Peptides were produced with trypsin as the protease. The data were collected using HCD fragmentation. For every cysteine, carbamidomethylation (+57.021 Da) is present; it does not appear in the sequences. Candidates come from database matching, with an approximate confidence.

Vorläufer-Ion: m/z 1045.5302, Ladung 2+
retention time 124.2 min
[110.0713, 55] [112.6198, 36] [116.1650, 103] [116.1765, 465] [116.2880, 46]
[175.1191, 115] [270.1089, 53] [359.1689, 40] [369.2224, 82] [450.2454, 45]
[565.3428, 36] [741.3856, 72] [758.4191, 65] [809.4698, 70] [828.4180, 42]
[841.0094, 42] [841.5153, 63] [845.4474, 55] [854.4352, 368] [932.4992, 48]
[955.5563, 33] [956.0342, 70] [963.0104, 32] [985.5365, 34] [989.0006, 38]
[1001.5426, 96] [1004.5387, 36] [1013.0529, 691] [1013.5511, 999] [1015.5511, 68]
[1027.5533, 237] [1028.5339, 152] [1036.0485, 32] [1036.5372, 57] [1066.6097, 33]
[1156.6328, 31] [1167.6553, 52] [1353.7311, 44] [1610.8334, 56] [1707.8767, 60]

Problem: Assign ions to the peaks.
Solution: 175.12 [y1] | 369.22 [y3] | 565.34 [y5] | 809.47 [y7] | 1066.61 [y10] | 1167.66 [y11] | 1353.73 [y12] | 1610.83 [y14] | 1707.88 [y15] | 854.44 [y15++] | 989.00 [y18++] | 845.45 [y15-H2O++] | 1036.54 [prec-H2O++] | 270.11 [int PGD]

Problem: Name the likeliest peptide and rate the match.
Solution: LPGDPPCWTSGLPFPVPPR (0.99)

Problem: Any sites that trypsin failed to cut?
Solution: Missed sites: 0.